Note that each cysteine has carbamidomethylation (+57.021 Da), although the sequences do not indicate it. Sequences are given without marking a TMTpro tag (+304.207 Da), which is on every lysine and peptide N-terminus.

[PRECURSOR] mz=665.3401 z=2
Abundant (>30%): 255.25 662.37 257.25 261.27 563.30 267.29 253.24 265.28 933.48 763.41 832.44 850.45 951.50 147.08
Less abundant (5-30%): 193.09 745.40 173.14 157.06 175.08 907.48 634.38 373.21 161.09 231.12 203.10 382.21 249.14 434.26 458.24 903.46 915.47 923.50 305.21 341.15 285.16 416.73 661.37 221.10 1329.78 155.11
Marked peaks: {"b3": 662.37, "b2": 563.30, "b6-H2O": 933.48, "b4": 763.41, "b5-H2O": 832.44, "b5": 850.45, "b6": 951.50, "y2": 193.09, "b4-H2O": 745.40, "a3": 634.38, "b1": 434.26, "a6": 923.50, "intact tag": 305.21}
Proposed peptide: EEVTSTVSSS (99%)
Modified residues: only the fixed ones
Chemical formula: C48[13C]7H93N11[15N]2O24
Calculated mass: 1328.6632 Da
Error: +1.8 ppm
Share of listed intensity explained: 39%
Measured neutral mass: 1328.666 Da
Stretches of unproven order: V7-S8

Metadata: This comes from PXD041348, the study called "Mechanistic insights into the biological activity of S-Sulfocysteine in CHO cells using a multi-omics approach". The sample comes from Cricetulus griseus. Sample details: run type: fraction series; strain: CHO-K1 GS; material: cells; extract: tryptic peptides, high pH reversed-phase fraction; fraction: fraction 1. Protein cleavage by trypsin. Instrument of acquisition: timsTOF Pro.